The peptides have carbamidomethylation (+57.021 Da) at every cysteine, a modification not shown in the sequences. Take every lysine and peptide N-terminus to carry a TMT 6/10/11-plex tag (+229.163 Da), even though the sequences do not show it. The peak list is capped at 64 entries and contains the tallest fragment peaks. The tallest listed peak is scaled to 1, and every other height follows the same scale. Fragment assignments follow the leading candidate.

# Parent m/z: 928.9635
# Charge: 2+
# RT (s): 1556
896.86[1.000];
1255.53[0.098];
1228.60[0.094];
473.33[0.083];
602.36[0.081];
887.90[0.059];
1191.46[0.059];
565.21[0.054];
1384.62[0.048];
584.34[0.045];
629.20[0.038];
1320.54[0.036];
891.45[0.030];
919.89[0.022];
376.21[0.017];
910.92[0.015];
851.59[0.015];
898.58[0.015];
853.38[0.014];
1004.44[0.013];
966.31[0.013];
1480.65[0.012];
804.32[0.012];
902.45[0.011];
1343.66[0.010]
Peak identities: 376.21 (y1), 473.33 (y2), 584.34 (y3-H2O), 602.36 (y3), 629.20 (b3), 804.32 (y5), 853.38 (b5), 891.45 (y6), 919.89 (p-H2O^2+), 1228.60 (y9), 1255.53 (b9), 1343.66 (y10), 1384.62 (b10), 1480.65 (y11)
Proposed peptides:
1. M[+15.9949]HDSHLSSDEPK - secure, 99%
Mods: oxidation on M1
Elemental formula: C72[13C]8H127N19[15N]2O27S
Calculated mass: 1855.9140 Da
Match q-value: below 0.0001
Residues the ladder does not order: S4-H5, S8-D9

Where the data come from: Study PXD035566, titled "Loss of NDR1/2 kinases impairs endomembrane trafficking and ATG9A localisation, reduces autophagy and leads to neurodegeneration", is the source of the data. Taxon: Mus musculus. Sample conditions: strain: C57BL/6J background; material: hippocampus; time: postnatal day 20; extract: total proteome (phospho-enrichment flow-through), high-pH reversed-phase fraction; tmt mix: 5 control and 5 Ndr1/2 double knockout hippocampi; fraction: high-pH fraction 4. The enzyme used for digestion was trypsin. Peptides were fragmented with CID and the spectra were recorded on Orbitrap Eclipse. MS2 resolution: low (0.5 m/z tolerance).